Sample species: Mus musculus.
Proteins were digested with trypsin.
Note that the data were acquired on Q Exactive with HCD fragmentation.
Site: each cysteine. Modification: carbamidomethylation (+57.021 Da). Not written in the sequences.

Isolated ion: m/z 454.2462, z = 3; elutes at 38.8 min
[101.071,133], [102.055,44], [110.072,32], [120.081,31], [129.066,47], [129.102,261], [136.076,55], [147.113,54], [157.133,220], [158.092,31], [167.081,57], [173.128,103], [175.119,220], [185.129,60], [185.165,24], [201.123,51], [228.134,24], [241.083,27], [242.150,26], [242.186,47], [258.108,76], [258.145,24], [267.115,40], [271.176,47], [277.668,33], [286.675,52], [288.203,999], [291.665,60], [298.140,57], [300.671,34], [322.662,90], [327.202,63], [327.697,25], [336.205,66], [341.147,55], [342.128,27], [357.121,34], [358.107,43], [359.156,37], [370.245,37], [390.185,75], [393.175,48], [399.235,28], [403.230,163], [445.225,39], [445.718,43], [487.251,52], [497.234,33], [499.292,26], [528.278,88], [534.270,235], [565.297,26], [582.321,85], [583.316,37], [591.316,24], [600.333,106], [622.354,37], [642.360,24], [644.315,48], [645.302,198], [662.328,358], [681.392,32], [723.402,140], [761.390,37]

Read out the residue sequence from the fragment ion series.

The neutral mass is 1359.717 Da for the 3+ precursor at m/z 454.2462.

y ions read from the C-terminal end; the starting point is water plus a proton (19.018):
y1 175.119: +156.101 = R
y2 288.203: +113.084 = L/I
y3 403.230: +115.027 = D
y4 534.270: +131.040 = M
y5 662.328: +128.058 = Q
y6 761.390: +99.062 = V
Remainder from the last y ion to MH+: 599.33 = an unassigned stretch

b series, read from the N-terminus, starting from a proton (1.007):
b2 242.186: +241.179 = tentatively K + L/I, order unknown
b3 370.245: +128.059 = Q
b4 499.292: +129.047 = E
b5 600.333: +101.041 = T

These steps get as far as [gap 241.179]QETVQMDLR, leaving the gaps open. Each L may be isoleucine.

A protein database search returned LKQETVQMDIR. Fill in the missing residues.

Gap 241.179 -> LK (241.179)
Calculated mass 1359.718 Da; observed 1359.717 Da.

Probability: 99%
Peak annotations:
| m/z | ion |
|---|---|
| 288.203 | y2 |
| 662.328 | y5 |
| 534.270 | y4 |
| 175.119 | y1 |
| 645.302 | y5-NH3 |
| 403.230 | y3 |
| 101.071 | imm. Q |
| 600.333 | b5 |
| 173.128 | internal TV-CO |
| 322.662 | y5-H2O++ |
| 582.321 | b5-H2O |
| 258.108 | internal QE |
| 291.665 | b5-H2O++ |
| 341.147 | internal QET-H2O |
| 487.251 | internal KQET |
| 201.123 | internal TV |
| 644.315 | y5-H2O |
| 242.186 | b2 |
| 271.176 | y2-NH3 |
| 102.055 | imm. E |
| 761.390 | y6 |
| 359.156 | internal QET |
| 370.245 | b3 |
| 300.671 | b5++ |
| 681.392 | b6-H2O |
| 158.092 | y1-NH3 |
| 499.292 | b4 |
| 228.134 | internal VQ |